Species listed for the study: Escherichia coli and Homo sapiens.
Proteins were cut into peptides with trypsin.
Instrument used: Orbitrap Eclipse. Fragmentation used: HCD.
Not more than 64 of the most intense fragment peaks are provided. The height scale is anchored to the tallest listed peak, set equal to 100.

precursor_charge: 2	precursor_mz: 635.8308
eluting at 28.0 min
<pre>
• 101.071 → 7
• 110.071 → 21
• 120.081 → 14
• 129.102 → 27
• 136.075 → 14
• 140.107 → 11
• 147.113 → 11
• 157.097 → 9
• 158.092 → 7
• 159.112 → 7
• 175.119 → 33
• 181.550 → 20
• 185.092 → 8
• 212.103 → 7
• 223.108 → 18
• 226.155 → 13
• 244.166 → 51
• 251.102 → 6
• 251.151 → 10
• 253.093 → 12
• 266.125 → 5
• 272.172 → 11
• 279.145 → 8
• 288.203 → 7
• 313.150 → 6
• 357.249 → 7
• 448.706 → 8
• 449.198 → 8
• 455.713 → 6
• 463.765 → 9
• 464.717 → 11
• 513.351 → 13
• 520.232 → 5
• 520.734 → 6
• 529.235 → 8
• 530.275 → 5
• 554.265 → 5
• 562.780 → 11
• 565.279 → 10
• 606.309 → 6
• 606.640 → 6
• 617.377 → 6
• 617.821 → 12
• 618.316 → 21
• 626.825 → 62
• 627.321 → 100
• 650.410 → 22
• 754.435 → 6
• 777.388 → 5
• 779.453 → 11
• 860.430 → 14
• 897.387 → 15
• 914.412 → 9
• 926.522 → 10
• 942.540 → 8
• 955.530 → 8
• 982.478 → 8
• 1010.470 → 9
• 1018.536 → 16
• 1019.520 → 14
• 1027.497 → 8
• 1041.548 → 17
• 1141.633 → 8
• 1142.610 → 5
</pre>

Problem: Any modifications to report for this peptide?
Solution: The answer is no.

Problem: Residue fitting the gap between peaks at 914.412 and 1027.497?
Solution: The match is leucine or isoleucine (L/I): gap 113.085, residue mass 113.084.

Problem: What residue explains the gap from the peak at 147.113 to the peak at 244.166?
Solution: That is a gap of 97.053, so it matches proline (P) (residue mass 97.053).

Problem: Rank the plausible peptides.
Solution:
#1 QTDFEHRIPK	0.99

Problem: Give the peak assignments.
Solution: y1 (147.113); y2 (244.166); y3 (357.249); y4 (513.351); y5 (650.410); y6 (779.453); y7 (926.522); y7^2 (463.765); y8 (1041.548); b7 (914.412); b8 (1027.497); b9^2 (562.780); y1-H2O (129.102); y2-H2O (226.155); b2-H2O (212.103); b7-NH3 (897.387); b7-H2O^2 (448.706); b7-NH3^2 (449.198); b8-NH3 (1010.470); b9-NH3^2 (554.265); a1 (101.071); precursor-H2O^2 (626.825); precursor-NH3^2 (627.321); H immonium (110.071); F immonium (120.081)